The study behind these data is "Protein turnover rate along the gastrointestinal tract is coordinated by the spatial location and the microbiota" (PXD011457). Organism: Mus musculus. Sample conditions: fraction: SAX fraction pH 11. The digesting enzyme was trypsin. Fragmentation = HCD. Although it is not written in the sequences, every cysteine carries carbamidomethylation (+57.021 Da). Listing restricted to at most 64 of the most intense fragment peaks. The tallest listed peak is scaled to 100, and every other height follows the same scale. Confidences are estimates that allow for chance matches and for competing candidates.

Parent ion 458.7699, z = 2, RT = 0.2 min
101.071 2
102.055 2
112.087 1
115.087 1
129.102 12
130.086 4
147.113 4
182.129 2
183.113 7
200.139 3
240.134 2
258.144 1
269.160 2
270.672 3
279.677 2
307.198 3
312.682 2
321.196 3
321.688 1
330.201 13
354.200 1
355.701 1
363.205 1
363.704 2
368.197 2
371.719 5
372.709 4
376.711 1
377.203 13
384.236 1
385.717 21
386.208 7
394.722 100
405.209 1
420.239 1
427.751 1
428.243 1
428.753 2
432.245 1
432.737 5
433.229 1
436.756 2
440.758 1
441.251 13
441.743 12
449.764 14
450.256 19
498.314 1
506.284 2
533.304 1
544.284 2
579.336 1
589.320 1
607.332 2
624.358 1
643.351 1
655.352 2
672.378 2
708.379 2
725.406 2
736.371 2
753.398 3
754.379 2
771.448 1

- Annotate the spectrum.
  a1: 101.071
E immonium: 102.055
R-NH3 immonium: 112.087
y1-H2O: 129.102
y1-NH3: 130.086
y1: 147.113
a2: 200.139
y2-H2O: 258.144
b4++: 270.672
b5-NH3++: 312.682
b5++: 321.196
b6-H2O++: 376.711
y3: 377.203
b3: 384.236
b6++: 385.717
p-H2O++: 449.764
p-NH3++: 450.256
y4: 533.304
b5-NH3: 624.358
y5-NH3: 672.378
b6-NH3: 753.398
y6-NH3: 771.448

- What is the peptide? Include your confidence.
  QVRRTEK
Conf.: 95%
Close rivals: none found

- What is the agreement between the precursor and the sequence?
  Referenced to the computed m/z of 458.7698, the error is +0.3 ppm.

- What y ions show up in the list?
  y1, y3 and y4.

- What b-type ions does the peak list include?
  b3, b4, b5 and b6.

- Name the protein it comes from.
  Myosin-9 (Myh9, Q8VDD5), residues 1836 to 1842.